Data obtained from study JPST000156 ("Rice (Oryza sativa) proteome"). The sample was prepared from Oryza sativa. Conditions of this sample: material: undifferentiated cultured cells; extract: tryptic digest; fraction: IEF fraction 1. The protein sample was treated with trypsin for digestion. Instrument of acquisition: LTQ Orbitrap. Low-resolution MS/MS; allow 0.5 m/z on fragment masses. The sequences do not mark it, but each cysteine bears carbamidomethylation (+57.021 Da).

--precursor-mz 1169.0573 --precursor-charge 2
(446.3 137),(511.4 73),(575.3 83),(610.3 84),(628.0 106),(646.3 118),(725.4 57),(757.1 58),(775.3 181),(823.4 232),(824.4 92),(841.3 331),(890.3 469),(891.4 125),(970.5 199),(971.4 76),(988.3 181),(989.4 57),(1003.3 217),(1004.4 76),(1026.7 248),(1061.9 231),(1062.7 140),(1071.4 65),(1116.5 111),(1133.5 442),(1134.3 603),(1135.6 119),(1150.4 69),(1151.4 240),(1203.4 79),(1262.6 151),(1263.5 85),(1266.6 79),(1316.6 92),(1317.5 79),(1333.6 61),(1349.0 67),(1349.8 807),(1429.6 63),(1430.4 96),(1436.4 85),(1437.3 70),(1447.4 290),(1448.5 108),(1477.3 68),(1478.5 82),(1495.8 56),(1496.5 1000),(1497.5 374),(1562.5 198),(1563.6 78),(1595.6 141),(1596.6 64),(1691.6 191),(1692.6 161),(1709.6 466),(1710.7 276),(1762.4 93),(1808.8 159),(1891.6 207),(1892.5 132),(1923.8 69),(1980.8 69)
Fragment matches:
- 446.3: y4
- 575.3: y5
- 646.3: y6
- 775.3: y7
- 890.3: y8
- 1003.3: y9
- 1134.3: y10
- 1262.6: y11
- 1349.8: y12
- 1496.5: y13
- 1595.6: y14
- 1709.6: y15
- 1808.8: y16
- 1923.8: y17
- 1980.8: y18
- 1026.7: y19++
- 1061.9: y20++
- 628.0: b7
- 841.3: b9
- 988.3: b10
- 1203.4: b12
- 1447.4: b14
- 1562.5: b15
- 1691.6: b16
- 1762.4: b17
- 1891.6: b18
- 757.1: y7-H2O
- 1116.5: y10-H2O
- 1478.5: y13-H2O
- 610.3: b7-H2O
- 725.4: b8-NH3
- 823.4: b9-H2O
- 970.5: b10-H2O
- 1316.6: b13-H2O
- 1429.6: b14-H2O
- 1430.4: b14-NH3
- 824.4: b9-H2O iso1
- 891.4: y8 iso1
- 989.4: b10 iso1
- 1004.4: y9 iso1
- 1263.5: y11 iso1
- 1448.5: b14 iso1
- 1497.5: y13 iso1
- 1563.6: b15 iso1
- 1596.6: y14 iso1
- 1692.6: b16 iso1
- 1710.7: y15 iso1
- 1892.5: b18 iso1
Proposed sequence: TLAAGDVNVFSQMIDEAEGLEK
Assignment confidence: 99%
Formula: C100H161N25O37S | Mass error: -8.8 ppm | Explained intensity: 84% | Protein: Importin subunit alpha-1a (Os01g0253300, Q71VM4) | Precursor neutral mass: 2336.100 Da | Residues the ladder does not order: T1-L2, G19-K22